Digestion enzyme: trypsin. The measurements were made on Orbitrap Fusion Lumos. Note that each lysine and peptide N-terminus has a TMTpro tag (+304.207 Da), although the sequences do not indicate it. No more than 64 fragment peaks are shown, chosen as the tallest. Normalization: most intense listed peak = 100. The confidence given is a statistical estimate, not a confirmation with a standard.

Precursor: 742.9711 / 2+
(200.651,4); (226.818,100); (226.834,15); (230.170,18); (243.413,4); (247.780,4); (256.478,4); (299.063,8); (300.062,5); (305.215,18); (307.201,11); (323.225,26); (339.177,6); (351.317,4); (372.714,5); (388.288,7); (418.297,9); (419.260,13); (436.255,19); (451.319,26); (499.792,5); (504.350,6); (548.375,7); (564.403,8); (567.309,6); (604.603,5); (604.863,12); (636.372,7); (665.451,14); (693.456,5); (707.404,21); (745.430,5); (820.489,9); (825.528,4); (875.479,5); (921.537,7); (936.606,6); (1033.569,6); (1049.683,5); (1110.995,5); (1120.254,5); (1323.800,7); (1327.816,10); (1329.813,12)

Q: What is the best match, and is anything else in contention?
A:
1) MISAITLK - secure, 99%

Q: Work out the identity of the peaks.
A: 451.319 = y1 | 707.404 = b4 | 436.255 = b1 | 305.215 = cleaved tag | 665.451 = y3 | 820.489 = b5 | 564.403 = y2 | 921.537 = b6 | 636.372 = b3 | 936.606 = y6 | 1049.683 = y7

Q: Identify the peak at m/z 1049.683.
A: m/z 1049.683, ion y7, the last 7 residues (ISAITLK), charge 1+.

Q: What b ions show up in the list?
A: b1, b3, b4, b5 and b6.

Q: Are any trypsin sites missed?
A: No missed sites.

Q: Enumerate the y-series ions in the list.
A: y1, y2, y3, y6 and y7.